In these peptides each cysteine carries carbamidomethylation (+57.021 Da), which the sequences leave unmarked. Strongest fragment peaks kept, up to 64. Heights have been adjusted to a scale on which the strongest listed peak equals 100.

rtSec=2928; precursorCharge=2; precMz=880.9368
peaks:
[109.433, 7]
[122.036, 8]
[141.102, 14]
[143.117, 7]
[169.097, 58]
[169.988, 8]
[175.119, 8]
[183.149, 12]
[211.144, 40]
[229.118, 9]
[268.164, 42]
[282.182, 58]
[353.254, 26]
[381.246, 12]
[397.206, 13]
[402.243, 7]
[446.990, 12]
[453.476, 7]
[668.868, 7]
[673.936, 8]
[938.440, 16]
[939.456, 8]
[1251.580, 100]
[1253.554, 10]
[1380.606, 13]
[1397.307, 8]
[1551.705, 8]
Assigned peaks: 175.119 = y1 | 938.440 = y7 | 1251.580 = y10 | 1380.606 = y11 | 211.144 = b2 | 282.182 = b3 | 381.246 = b4 | 183.149 = a2 | 353.254 = a4 | 141.102 = int(PA-CO) | 169.097 = int(PA) | 229.118 = int(VE) | 268.164 = int(PAV) | 397.206 = int(PAVE)
ID: LPAVEPTDQAQYLCR, probability 0.90
Modified residues: only the fixed ones
Formula: C76H121N21O25S
Precursor error: +1.5 ppm
Intensity explained: 80%
Bonds covered: 6 of 14
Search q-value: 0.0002

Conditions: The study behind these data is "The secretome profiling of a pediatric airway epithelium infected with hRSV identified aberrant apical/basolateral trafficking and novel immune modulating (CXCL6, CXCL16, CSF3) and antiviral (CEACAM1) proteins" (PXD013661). The origin of the sample is Homo sapiens. Secretome of well-differentiated pediatric bronchial epithelial cultures was profiled after hRSV infection or mock infection. Apical and basolateral secretions were collected at 96 hours post-infection from cultures of three donors and compared by label-free proteomics. Experimental condition: material: well-differentiated pediatric bronchial epithelial cell culture secretome; time: 96 hours post-infection. enzyme=trypsin. Run on Q Exactive, fragmented with HCD.